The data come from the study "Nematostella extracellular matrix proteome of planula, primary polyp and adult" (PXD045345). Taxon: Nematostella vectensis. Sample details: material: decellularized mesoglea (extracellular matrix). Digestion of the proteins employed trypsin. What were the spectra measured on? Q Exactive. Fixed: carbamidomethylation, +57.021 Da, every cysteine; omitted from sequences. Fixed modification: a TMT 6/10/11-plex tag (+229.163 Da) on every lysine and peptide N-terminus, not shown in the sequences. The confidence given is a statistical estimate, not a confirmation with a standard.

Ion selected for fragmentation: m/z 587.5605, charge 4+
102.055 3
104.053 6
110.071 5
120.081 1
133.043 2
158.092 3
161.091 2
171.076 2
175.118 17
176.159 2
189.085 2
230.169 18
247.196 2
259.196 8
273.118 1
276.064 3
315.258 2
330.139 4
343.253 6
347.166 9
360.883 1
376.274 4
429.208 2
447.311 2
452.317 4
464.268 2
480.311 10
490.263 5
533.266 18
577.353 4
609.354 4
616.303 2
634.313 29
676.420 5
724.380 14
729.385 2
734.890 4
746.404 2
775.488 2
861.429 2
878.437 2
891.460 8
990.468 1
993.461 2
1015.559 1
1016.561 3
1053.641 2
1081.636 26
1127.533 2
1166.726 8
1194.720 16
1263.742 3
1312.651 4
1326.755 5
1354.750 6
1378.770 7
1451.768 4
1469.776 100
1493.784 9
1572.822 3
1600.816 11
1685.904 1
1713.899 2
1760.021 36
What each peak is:
mz,ion
175.118,y1 +R
347.166,y3 +GD
533.266,y5 +SV
634.313,y6 +T
878.437,y8 +ML
993.461,y9 +D
343.253,b1 +I
480.311,b2 +H
609.354,b3 +E
724.380,b4 +D
1081.636,b5 +K
1194.720,b6 +L
1354.750,b7 +C
1469.776,b8 +D
1600.816,b9 +M
1713.899,b10 +L
158.092,y1-NH3
273.118,y2-NH3
330.139,y3-NH3
429.208,y4-NH3
616.303,y6-H2O
729.385,y7-H2O
1451.768,b8-H2O
315.258,a1
452.317,a2
1053.641,a5
1166.726,a6
1326.755,a7
1572.822,a9
1685.904,a10
161.091,TS-CO internal
171.076,TS-H2O internal
189.085,TS internal
276.064,CD internal
746.404,DKLC internal
102.055,Imm-E
104.053,Imm-M
110.071,Imm-H
133.043,Imm-C(cam)
230.169,tag ion
Call: IHEDKLCDMLTSVGDR, 0.99
Mods: only the fixed ones
Chemical formula: C93[13C]8H169N25[15N]2O32S2
Theoretical neutral mass: 2346.2077 Da
Precursor error: +2.2 ppm
Explained intensity: 75%
Backbone bonds with an ion: 13 of 15
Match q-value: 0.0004